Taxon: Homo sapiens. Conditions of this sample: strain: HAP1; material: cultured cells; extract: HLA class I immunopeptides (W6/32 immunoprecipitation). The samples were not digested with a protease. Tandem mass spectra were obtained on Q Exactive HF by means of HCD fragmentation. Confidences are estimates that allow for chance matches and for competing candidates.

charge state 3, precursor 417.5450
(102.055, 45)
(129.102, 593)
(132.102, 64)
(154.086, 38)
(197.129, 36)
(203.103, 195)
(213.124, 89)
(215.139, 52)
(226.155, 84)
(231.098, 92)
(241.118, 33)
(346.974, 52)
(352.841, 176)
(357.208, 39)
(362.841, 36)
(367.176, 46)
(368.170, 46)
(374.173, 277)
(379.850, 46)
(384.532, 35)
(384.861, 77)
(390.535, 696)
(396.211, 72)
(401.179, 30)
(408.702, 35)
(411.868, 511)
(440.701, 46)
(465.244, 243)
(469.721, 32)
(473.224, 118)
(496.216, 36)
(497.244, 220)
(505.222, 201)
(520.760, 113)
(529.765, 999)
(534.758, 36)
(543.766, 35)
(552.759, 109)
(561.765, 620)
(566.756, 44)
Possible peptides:
- KESERDRAM(+15.99)L (prob. 90%)
Formula: C49H87N17O19S
Share of listed intensity explained: 47%
Backbone bonds with an ion: 3 of 9
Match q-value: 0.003
Taxon: Homo sapiens
Fragment ions:
102.055	immonium E
132.102	y1
215.139	y2-64
241.118	b2-17
396.211	precursor-64^3+
401.179	int. ERD
411.868	precursor-17^3+
465.244	y8-64^2+
497.244	y8^2+
529.765	y9-64^2+
552.759	y9-18^2+
561.765	y9^2+